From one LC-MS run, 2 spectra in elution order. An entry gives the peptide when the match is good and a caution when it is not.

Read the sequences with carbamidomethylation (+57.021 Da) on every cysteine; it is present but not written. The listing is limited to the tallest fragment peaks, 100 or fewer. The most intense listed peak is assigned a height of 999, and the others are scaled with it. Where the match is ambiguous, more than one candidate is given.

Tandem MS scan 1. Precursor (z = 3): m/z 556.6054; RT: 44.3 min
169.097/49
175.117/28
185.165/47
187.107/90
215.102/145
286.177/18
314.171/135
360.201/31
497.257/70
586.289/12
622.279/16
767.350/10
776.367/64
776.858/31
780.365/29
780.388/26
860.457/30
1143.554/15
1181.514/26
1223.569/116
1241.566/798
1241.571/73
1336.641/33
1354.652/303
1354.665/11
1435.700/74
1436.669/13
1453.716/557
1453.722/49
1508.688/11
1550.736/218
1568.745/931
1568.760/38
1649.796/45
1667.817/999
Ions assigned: -
Peptide: no confident match

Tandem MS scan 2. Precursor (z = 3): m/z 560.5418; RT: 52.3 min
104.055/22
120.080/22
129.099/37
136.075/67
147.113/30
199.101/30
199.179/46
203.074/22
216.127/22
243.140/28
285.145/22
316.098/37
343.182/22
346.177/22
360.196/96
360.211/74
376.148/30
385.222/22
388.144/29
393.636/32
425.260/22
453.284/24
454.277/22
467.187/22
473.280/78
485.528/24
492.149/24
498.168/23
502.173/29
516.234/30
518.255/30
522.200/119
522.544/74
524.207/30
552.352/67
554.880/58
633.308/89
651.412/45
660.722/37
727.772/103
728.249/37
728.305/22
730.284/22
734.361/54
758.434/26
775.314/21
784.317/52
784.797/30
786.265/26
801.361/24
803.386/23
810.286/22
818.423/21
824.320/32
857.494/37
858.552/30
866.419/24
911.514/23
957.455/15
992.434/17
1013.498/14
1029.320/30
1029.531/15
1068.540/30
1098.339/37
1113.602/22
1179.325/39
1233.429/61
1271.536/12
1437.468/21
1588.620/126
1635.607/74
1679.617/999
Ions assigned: -
Peptide: unknown

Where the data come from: The study covers Pan troglodytes and Pongo pygmaeus. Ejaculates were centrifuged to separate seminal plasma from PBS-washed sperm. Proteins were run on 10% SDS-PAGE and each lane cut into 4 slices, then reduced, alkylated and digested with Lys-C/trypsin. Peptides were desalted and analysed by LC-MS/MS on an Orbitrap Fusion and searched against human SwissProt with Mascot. Proteins were cut into peptides with trypsin. The data come from Orbitrap Fusion.